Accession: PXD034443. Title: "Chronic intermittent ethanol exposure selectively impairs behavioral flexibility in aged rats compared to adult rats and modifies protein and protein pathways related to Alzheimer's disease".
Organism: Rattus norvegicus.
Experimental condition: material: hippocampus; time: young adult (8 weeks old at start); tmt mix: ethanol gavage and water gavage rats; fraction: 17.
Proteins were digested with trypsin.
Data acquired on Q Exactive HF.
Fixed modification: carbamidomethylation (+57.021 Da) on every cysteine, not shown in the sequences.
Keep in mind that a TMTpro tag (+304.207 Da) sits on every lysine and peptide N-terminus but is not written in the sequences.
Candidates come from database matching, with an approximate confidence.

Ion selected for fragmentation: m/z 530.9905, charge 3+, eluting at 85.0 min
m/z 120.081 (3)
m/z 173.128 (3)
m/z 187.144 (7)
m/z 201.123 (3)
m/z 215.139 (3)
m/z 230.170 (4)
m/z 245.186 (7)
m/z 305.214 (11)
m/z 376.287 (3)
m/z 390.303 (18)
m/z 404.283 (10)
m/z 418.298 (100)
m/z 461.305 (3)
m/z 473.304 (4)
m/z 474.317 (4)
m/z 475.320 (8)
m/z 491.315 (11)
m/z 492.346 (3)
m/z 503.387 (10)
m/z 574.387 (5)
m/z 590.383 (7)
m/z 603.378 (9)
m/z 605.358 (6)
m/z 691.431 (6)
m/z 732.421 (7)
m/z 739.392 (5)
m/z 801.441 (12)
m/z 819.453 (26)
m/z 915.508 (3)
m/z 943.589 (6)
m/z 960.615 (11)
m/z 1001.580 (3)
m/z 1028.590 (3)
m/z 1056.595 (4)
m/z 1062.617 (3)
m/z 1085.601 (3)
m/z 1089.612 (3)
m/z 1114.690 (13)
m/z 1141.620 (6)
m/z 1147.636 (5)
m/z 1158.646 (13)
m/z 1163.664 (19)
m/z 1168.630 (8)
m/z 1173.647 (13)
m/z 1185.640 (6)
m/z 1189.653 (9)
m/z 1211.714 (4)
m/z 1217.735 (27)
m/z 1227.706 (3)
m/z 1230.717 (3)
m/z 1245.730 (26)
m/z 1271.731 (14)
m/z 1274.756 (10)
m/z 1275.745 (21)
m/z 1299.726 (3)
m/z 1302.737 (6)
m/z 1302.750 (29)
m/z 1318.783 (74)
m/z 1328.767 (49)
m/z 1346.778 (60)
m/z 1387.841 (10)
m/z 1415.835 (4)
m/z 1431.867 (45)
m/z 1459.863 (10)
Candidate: VSVTIRPGMTLL
Confidence in the match: very high
Theoretical neutral mass: 1589.9499 Da
Error: -0.2 ppm
Cleavages seen: 9 of 11
From protein: D-dopachrome decarboxylase (Ddt, P80254)
Residues: 38-49
Taxon: Rattus norvegicus
Peptide ends: one end was not made by the enzyme
Ion assignments:
  245.186 y2
  305.214 intact tag
  376.287 a1
  404.283 b1
  473.304 b2-H2O
  491.315 b2
  590.383 b3
  691.431 b4
  943.589 b6-NH3
  960.615 b6
  1001.580 y9
  1114.690 b8
  1217.735 a9
  1245.730 b9
  1318.783 a10
  1328.767 b10-H2O
  1346.778 b10
  1431.867 a11
  1459.863 b11